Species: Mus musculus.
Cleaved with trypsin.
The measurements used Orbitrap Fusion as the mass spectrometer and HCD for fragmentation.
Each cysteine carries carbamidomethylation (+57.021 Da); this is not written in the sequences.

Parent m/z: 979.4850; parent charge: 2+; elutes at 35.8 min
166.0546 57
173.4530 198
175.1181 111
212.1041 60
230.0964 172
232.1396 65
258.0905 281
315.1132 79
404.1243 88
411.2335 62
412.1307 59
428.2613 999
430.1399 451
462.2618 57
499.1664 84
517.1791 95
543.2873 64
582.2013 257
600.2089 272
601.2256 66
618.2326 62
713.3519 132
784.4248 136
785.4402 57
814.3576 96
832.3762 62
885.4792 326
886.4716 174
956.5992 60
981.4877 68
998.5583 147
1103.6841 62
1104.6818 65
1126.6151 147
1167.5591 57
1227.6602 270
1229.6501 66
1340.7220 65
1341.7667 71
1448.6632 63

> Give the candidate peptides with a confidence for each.
(+26.02)-ACGDSTLTQITAGLDPVGR (prob. 90%)

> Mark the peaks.
y1 175.1181; a2 230.0964; y2 232.1396; b2 258.0905; b3 315.1132; y4-17 411.2335; b4-18 412.1307; y4 428.2613; b4 430.1399; b5-18 499.1664; b5 517.1791; y5 543.2873; b6-18 600.2089; y8 784.4248; y9 885.4792; y10 998.5583; y11 1126.6151; y12 1227.6602

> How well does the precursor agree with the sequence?
Using the theoretical m/z of 979.4860, one obtains an error of -1.0 ppm.

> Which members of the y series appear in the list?
y1, y2, y4, y5, y8, y9, y10, y11 and y12.